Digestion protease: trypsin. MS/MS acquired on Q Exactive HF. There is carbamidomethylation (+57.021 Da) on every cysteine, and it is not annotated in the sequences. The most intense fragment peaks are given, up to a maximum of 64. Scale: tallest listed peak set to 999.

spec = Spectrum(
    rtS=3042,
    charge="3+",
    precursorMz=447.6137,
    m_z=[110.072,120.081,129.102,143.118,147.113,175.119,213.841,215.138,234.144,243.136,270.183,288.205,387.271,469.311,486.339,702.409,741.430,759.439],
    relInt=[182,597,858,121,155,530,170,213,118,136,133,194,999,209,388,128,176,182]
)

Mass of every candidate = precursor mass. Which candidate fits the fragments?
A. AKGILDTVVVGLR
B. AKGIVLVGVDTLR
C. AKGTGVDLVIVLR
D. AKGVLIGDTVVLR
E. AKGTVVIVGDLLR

Choose D, AKGVLIGDTVVLR.

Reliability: 98%
Labelled peaks:
| m/z | ion |
|---|---|
| 120.081 | b3-H2O++ |
| 175.119 | y1 |
| 270.183 | int. GVL |
| 288.205 | y2 |
| 387.271 | y3 |
| 469.311 | b5 |
| 486.339 | y4 |
| 702.409 | y6 |
| 741.430 | y7-H2O |
| 759.439 | y7 |